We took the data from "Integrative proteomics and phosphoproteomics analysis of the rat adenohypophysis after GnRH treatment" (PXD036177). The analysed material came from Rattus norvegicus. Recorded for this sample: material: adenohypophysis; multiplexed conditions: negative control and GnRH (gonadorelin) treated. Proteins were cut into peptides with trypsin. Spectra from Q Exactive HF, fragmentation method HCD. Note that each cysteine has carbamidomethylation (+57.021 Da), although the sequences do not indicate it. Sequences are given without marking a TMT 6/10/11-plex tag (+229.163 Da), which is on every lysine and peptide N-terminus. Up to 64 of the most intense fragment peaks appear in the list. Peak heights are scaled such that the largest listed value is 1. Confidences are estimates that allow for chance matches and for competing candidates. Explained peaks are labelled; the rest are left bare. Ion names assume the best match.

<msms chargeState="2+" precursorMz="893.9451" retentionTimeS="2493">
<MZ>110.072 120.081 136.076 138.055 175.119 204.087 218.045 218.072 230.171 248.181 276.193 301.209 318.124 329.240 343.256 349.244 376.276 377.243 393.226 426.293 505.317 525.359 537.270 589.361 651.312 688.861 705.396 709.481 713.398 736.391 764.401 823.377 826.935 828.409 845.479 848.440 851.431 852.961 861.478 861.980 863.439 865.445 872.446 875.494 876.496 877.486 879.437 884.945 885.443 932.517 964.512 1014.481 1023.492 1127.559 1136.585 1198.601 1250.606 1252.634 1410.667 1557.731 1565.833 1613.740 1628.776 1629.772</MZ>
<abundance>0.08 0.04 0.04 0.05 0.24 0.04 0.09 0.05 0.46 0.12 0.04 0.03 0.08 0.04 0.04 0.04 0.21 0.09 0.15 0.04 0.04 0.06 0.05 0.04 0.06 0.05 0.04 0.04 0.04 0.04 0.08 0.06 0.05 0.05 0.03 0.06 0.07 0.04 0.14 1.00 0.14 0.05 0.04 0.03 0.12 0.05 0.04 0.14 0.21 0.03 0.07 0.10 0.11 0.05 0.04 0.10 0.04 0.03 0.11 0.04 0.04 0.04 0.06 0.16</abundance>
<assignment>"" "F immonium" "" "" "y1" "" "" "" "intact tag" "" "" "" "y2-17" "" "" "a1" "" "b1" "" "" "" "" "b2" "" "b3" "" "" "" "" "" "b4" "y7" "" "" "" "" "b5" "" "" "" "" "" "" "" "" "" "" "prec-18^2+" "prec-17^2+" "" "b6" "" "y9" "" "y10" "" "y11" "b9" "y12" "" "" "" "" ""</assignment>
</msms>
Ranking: {"FCNLSLSSNSLCR": "99%"}
PTMs: only the fixed ones
Elemental formula: C71[13C]4H124N21[15N]O24S2
Precursor error: +2.9 ppm
Intensity explained: 35%
Backbone bonds with an ion: 8 of 12
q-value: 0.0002
Protein: eIF-2-alpha kinase GCN2 (Eif2ak4, D4A7V9)
Taxon: Rattus norvegicus
Measured neutral mass: 1785.876 Da
Residues the ladder does not order: S7-N9, S10-C12